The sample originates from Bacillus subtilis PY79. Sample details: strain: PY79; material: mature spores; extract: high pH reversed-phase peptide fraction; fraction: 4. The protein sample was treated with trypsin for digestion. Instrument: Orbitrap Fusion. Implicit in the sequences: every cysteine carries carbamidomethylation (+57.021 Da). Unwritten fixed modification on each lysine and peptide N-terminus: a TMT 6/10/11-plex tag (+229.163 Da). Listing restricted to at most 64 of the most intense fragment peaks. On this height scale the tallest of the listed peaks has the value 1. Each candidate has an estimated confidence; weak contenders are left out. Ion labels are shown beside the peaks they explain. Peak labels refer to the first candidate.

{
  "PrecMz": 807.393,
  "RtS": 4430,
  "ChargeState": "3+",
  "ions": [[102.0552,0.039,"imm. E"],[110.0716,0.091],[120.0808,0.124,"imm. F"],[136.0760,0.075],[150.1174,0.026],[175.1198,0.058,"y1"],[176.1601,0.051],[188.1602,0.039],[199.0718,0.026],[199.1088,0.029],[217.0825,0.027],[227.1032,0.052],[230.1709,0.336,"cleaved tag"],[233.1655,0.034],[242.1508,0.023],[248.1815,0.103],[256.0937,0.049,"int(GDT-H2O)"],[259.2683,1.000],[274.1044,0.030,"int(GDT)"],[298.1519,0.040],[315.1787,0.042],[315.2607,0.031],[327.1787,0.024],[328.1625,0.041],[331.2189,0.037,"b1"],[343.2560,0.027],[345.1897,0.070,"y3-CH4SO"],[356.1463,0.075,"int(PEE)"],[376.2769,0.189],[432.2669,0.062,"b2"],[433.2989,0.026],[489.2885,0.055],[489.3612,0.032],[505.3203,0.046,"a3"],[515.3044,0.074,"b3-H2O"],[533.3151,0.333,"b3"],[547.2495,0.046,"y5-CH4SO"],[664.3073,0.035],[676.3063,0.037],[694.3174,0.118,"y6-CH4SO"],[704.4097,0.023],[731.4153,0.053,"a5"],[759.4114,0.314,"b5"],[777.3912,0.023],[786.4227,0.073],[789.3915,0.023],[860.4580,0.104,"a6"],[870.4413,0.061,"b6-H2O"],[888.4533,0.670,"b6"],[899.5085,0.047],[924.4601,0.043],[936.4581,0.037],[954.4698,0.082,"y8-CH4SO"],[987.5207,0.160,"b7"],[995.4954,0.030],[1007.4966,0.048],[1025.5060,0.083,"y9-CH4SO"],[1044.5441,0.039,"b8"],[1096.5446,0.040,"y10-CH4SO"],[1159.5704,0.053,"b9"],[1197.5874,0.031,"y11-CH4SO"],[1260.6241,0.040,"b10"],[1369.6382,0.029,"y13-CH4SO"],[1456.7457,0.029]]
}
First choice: TTTPEEVGDTAAFLFSDM[Oxidation]SR
Match confidence: 0.90
Could also be: -
Elemental formula: C101[13C]4H163N24[15N]O38S
Matched intensity: 56%
Cleavages seen: 10 of 19
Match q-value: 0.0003
Source protein: Enoyl-[acyl-carrier-protein] reductase [NADH] FabI (fabI, P54616)
Position in protein: 221-240
Protein's organism: Bacillus subtilis
Observed mass: 2419.157 Da
Residues the ladder does not order: P4-E5, A11-S19